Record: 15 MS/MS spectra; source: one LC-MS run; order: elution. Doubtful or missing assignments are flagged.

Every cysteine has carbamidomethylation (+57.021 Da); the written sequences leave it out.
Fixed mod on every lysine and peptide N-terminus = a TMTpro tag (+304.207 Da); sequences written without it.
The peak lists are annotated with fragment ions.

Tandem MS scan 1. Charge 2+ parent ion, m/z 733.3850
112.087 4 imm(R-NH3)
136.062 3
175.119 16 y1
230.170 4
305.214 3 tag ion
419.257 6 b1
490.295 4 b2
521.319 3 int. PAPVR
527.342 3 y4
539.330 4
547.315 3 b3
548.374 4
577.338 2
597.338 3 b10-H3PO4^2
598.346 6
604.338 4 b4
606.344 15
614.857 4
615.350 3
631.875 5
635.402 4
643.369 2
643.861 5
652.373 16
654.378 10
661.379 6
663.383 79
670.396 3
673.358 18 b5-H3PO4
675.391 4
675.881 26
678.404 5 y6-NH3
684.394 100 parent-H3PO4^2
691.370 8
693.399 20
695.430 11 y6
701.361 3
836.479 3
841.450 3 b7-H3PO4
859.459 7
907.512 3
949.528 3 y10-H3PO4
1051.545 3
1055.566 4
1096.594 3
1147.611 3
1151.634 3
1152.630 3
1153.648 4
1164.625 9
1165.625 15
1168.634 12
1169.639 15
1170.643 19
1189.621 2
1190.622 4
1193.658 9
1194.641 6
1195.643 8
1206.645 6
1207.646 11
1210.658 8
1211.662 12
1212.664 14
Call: NAGGS(+79.97)PAPVRR
Conf.: near certain
Not ruled out: none in contention

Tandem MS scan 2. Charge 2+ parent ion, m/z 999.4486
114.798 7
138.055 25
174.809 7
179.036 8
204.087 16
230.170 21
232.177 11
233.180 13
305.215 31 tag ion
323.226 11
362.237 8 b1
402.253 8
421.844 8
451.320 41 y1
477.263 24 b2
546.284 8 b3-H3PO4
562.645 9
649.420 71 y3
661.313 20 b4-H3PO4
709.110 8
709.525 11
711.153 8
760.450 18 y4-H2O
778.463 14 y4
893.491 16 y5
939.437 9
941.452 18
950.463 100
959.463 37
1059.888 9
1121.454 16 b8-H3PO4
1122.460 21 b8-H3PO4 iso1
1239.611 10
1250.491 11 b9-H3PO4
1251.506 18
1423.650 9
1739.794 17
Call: GDS(+79.97)DSEEDEPTK isolated at M+1
Conf.: very likely
Not ruled out: none in contention

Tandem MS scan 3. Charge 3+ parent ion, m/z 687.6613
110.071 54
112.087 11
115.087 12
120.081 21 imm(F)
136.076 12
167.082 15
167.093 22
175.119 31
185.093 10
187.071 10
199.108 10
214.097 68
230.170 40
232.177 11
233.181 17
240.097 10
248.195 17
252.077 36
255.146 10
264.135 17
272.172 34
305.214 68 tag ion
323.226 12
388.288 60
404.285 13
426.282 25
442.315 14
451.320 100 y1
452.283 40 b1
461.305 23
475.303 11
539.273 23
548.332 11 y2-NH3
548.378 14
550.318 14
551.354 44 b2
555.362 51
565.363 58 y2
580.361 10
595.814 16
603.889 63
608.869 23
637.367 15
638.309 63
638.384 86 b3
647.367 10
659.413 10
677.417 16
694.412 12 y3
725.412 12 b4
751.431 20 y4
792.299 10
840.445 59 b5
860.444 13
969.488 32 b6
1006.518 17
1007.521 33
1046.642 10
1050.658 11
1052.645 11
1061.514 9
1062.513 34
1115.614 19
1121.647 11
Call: FVSSDESSS(+79.97)GENK
Conf.: toss-up
Not ruled out: FVSSDESS(+79.97)SGENK [long shot]; FVSSDES(+79.97)SSGENK [long shot]

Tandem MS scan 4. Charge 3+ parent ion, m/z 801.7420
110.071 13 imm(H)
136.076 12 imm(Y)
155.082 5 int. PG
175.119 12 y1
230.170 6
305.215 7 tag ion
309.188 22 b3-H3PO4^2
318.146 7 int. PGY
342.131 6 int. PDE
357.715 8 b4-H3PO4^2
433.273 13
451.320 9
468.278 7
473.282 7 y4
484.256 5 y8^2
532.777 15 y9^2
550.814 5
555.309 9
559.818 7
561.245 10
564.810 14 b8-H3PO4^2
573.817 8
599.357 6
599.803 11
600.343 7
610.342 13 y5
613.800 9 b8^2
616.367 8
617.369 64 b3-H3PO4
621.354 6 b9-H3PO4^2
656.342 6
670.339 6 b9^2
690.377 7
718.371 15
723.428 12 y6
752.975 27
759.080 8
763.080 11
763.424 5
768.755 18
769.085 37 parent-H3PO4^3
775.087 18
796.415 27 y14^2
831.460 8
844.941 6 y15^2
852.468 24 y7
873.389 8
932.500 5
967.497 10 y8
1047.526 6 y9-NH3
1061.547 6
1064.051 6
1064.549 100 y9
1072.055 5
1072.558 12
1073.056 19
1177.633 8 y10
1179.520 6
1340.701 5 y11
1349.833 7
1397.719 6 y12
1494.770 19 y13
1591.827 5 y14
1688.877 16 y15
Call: RSS(+79.97)PPPGYIPDELHQVAR
Conf.: very likely
Not ruled out: none in contention

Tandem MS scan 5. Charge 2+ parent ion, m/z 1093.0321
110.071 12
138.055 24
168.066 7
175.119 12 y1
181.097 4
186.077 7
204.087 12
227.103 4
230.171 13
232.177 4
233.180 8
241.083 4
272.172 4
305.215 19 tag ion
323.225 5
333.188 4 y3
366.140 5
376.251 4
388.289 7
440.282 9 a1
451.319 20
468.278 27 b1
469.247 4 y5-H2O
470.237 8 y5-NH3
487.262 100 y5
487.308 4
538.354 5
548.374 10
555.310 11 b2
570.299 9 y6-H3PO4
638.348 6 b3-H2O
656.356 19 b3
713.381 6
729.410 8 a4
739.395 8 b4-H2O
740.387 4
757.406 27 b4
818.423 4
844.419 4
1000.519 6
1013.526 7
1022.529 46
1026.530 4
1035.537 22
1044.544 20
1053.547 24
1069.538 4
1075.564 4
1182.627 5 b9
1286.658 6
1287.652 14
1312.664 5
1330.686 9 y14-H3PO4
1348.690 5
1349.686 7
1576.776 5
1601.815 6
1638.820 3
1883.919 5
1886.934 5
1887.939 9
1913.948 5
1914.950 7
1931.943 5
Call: YSTTPGGTLFSTT(+79.97)PGGTR
Conf.: very likely
Not ruled out: none in contention

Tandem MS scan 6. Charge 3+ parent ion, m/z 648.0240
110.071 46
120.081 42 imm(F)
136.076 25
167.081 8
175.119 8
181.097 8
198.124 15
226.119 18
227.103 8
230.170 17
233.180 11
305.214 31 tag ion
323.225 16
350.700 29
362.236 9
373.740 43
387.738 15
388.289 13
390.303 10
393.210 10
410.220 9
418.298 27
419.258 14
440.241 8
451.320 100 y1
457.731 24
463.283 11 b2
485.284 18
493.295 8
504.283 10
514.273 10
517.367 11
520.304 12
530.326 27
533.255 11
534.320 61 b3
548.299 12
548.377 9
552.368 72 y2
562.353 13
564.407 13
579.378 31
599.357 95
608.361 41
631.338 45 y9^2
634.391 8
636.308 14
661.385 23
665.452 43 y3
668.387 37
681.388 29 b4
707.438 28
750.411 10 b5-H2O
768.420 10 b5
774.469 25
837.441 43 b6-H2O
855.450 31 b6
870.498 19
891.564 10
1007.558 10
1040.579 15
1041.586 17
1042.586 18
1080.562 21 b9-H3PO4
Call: SAAFSSVGS(+79.97)VITK
Conf.: very likely
Not ruled out: SAAFSS(+79.97)VGSVITK [long shot]

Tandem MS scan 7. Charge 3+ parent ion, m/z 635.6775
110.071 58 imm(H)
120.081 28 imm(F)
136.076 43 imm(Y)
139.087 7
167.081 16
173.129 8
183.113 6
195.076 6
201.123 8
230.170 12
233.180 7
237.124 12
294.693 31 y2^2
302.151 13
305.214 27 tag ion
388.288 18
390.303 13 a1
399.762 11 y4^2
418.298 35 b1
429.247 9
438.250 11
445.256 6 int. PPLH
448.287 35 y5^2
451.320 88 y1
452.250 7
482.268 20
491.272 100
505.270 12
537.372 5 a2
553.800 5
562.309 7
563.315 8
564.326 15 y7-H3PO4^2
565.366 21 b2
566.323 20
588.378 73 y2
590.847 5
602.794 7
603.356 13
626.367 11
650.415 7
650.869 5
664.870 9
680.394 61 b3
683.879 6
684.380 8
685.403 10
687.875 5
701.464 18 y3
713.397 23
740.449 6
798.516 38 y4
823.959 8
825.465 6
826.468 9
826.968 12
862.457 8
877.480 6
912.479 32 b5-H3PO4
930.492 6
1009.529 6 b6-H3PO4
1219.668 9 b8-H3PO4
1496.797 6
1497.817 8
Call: LFDYS(+79.97)PPLHK
Conf.: near certain
Not ruled out: none in contention

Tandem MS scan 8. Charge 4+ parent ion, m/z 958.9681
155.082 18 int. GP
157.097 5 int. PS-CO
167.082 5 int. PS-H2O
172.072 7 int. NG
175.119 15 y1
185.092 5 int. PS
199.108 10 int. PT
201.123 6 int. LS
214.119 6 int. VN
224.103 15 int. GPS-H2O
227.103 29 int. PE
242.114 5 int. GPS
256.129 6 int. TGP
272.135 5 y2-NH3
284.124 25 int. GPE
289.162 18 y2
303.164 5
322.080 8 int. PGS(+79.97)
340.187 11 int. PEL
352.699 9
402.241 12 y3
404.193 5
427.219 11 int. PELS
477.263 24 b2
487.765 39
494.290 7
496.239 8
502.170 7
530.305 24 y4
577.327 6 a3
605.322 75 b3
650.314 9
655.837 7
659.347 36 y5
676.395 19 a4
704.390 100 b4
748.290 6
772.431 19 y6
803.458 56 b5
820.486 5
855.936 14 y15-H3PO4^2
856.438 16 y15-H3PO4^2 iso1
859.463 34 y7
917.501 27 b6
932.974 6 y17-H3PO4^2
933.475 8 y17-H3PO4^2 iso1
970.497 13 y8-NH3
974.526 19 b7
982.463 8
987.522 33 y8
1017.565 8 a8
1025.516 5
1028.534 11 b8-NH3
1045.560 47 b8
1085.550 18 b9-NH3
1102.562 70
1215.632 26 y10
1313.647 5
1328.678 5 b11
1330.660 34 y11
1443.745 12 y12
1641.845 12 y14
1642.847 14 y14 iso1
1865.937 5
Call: GDQVVNGAGPELSTGPSPGS(+79.97)PTLDIDQSIEQLNR
Conf.: very likely
Not ruled out: none in contention

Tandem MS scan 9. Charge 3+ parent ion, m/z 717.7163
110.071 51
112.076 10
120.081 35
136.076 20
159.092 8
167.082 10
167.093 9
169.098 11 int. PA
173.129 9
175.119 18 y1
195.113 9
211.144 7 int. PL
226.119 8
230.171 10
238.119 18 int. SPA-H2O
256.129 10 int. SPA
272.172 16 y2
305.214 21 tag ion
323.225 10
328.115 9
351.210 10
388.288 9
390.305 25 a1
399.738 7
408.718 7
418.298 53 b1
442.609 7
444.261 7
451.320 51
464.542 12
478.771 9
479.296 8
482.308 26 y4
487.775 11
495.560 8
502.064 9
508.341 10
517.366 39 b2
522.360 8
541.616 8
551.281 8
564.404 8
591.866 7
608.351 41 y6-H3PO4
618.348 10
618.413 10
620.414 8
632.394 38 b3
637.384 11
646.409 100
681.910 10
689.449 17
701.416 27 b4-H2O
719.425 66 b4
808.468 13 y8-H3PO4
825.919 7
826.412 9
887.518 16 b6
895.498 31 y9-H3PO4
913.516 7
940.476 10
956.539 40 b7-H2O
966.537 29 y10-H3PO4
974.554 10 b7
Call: LVDSPASLASSLGS(+79.97)PLPR
Conf.: near certain
Not ruled out: none in contention

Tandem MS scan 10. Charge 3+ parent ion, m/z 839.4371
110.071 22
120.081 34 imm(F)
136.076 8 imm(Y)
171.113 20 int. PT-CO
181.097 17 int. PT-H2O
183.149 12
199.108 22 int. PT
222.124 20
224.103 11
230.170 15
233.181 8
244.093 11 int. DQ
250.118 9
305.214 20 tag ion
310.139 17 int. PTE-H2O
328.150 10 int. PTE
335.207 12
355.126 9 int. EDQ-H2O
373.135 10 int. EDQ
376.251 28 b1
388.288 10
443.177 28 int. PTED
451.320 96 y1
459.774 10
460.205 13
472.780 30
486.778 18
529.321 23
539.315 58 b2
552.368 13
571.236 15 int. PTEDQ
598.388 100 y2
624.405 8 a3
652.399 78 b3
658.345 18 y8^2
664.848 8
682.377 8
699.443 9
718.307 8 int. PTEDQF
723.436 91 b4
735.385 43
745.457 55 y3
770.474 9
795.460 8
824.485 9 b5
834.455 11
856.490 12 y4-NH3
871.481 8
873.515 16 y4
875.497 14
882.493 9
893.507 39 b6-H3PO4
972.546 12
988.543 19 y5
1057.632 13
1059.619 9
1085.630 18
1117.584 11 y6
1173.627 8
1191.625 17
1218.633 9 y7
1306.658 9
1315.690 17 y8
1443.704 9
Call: AYLATS(+79.97)PIPTEDQFFK
Conf.: near certain
Not ruled out: none in contention

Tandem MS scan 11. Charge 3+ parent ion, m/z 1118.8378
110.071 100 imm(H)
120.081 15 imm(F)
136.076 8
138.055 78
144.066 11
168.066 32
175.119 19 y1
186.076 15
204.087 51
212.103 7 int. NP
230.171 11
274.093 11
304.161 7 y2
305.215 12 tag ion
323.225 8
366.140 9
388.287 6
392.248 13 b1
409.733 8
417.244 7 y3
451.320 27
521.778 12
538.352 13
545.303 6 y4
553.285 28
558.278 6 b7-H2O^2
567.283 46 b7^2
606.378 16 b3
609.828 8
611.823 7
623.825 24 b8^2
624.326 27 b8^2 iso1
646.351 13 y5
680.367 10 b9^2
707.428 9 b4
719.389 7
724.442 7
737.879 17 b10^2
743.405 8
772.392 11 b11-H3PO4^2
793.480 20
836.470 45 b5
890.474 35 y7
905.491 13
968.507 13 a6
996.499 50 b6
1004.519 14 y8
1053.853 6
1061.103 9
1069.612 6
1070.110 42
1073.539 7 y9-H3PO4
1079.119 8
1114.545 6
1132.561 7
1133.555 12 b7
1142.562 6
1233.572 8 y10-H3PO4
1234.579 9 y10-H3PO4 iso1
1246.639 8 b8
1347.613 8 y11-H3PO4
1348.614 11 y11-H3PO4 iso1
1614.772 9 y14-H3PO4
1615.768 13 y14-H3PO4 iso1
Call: SLTTECHLLDS(+79.97)PGLNCS(+79.97)NPFTQLER isolated at M+1
Conf.: near certain
Not ruled out: none in contention

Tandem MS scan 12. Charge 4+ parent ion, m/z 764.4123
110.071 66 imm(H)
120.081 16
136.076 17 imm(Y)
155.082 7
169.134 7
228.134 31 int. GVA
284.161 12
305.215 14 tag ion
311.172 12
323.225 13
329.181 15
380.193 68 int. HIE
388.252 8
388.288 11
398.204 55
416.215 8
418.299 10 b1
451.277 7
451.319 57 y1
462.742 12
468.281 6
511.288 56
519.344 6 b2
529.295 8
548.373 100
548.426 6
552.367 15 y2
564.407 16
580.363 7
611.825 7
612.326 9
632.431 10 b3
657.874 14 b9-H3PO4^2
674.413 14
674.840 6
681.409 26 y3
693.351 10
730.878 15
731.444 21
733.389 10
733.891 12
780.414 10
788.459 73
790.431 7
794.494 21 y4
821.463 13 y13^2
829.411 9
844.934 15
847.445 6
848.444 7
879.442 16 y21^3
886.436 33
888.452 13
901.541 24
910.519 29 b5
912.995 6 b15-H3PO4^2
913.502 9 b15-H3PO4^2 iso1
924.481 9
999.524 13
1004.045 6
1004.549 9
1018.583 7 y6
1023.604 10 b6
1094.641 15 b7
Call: LTLYDIAHT(+79.97)PGVAADLSHIETK isolated at M+1
Conf.: near certain
Not ruled out: none in contention

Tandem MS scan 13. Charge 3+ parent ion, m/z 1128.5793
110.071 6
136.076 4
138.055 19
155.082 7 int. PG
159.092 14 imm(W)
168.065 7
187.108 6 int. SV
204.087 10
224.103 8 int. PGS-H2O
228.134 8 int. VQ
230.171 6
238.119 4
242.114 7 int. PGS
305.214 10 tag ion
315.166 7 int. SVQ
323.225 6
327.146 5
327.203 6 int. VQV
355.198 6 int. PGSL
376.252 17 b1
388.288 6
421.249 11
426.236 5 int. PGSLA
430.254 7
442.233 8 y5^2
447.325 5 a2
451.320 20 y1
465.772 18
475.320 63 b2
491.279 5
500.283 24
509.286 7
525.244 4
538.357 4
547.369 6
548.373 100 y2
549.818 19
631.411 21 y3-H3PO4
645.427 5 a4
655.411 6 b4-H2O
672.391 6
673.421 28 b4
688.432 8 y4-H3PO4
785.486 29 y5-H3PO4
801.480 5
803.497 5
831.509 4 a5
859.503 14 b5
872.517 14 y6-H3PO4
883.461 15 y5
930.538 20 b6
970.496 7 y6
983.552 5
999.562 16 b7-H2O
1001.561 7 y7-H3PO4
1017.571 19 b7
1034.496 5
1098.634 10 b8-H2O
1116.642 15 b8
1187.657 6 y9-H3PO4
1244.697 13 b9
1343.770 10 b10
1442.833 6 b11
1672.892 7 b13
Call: AVPTWASVQVVDDPGSLASVESPGT(+79.97)PK isolated at M+1
Conf.: very likely
Not ruled out: none in contention

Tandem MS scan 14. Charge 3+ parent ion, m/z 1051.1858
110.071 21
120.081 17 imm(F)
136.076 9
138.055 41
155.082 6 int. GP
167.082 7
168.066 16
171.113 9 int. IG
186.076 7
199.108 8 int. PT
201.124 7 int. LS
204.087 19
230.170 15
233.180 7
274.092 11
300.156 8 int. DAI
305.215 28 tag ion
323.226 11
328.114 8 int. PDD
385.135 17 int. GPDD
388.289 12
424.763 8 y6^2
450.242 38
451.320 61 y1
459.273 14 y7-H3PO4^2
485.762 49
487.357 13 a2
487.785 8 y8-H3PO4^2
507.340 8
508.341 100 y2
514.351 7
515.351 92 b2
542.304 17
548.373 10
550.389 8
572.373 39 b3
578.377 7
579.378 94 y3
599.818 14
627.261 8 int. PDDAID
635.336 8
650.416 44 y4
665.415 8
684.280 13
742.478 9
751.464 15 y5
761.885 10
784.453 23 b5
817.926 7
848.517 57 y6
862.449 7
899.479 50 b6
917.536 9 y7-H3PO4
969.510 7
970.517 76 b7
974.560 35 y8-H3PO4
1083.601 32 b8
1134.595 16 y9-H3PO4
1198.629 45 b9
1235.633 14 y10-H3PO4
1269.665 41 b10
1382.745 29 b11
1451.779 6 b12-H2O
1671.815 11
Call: PIGPDDAIDALSSDFTCGS(+79.97)PTAAGK
Conf.: very likely
Not ruled out: none in contention

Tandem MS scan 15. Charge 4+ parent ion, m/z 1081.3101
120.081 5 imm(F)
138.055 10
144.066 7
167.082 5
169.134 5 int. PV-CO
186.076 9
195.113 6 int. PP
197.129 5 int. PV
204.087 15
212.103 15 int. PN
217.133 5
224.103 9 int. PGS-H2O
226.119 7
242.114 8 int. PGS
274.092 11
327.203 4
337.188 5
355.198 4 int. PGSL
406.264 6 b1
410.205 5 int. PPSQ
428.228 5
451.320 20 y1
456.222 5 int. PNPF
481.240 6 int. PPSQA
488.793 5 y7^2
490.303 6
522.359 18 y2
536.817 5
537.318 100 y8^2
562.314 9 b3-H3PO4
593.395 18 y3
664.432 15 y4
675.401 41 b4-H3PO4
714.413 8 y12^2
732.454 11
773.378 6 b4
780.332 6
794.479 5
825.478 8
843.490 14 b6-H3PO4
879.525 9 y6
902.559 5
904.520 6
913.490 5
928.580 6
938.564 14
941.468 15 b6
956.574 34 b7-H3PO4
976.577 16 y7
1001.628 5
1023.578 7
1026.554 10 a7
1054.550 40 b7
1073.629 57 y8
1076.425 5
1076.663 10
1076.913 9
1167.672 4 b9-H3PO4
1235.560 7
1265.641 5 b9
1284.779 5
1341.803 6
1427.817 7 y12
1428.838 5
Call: TSS(+79.97)LPAIPNPFPELCGPGS(+79.97)PPVLTPGSLPPSQAAAK isolated at M+1
Conf.: toss-up
Not ruled out: TS(+79.97)SLPAIPNPFPELCGPGS(+79.97)PPVLTPGSLPPSQAAAK isolated at M+1 [long shot]; TSS(+79.97)LPAIPNPFPELCGPGSPPVLT(+79.97)PGSLPPSQAAAK isolated at M+1 [long shot]; TS(+79.97)SLPAIPNPFPELCGPGSPPVLT(+79.97)PGSLPPSQAAAK isolated at M+1 [long shot]

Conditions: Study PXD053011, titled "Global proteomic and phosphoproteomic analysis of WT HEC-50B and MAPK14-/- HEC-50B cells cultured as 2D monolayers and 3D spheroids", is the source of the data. The biological source of the sample is Homo sapiens. Proteins were cut into peptides with trypsin. Spectra were acquired by HCD fragmentation; the instrument was Orbitrap Exploris 480.